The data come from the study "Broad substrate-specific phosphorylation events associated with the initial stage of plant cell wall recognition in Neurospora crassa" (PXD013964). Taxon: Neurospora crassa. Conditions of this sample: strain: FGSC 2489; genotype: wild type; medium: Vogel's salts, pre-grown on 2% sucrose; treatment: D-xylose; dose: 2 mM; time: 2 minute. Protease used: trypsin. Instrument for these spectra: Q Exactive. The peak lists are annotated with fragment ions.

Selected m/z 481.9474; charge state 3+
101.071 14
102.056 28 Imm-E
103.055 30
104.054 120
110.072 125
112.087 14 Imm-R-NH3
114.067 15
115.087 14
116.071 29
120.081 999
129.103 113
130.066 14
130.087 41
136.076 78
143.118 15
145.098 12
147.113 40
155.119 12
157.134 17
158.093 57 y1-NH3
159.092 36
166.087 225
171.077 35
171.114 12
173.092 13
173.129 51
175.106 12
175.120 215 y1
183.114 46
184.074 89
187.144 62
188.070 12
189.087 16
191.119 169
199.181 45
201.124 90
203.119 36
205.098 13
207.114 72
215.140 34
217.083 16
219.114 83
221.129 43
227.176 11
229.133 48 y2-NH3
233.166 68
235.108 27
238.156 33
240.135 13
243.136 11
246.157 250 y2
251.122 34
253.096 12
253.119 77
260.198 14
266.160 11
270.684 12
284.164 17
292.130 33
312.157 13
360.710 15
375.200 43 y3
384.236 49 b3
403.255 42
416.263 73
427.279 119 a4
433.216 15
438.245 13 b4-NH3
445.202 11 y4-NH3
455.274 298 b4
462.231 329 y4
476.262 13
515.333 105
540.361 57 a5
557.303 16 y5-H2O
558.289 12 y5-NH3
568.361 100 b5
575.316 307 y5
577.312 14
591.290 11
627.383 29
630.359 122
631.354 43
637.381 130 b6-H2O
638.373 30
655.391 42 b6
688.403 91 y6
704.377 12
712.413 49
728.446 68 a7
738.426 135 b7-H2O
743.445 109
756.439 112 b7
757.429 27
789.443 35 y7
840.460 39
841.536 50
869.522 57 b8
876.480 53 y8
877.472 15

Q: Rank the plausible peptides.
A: RLNALSTLLSEAR
Match confidence: 0.99

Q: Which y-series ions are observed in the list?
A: y1, y2, y3, y4, y5, y6, y7 and y8.

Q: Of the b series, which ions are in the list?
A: b3, b4, b5, b6, b7 and b8.

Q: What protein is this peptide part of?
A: Peroxin 11C (NCU06275, Q7SB66), residues 148 to 160.